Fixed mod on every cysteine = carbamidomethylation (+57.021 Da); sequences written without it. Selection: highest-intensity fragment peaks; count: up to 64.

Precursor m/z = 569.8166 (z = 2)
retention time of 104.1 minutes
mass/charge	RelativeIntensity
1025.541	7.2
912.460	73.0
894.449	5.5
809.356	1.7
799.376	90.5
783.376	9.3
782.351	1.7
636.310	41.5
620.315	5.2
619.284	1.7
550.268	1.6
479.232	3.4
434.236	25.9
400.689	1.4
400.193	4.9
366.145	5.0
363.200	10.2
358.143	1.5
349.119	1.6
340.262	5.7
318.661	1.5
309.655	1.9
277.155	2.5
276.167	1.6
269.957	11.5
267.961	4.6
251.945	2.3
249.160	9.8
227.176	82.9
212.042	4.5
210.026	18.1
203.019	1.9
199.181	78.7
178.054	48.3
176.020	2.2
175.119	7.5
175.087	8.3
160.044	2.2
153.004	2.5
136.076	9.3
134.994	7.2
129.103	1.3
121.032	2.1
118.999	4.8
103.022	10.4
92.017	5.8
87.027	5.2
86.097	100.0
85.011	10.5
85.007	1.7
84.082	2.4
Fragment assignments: 175.119 = y1, 276.167 = y2, 799.376 = y6, 400.193 = y6(2+), 912.460 = y7, 1025.541 = y8, 227.176 = b2, 340.262 = b3, 782.351 = y6-NH3, 894.449 = y7-H2O, 199.181 = a2, 86.097 = imm(L/I)
Top hit: ILLFTQM[Oxidation]TR
Certainty: fairly confident
Formula: C51H87N13O14S
Bonds covered: 5 of 8
From protein: DNA helicase (AT9943_LOCUS19558, A0A7G2F8S7)
Protein positions: 691-699
Organism: Arabidopsis thaliana
Precursor neutral mass: 1137.619 Da

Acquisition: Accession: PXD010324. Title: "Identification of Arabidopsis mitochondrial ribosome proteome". Biological source: Arabidopsis thaliana. Recorded for this sample: material: purified mitochondria from flowers; dose: 100 mM KCl. Proteolytic enzyme: trypsin. What were the spectra measured on? Q Exactive.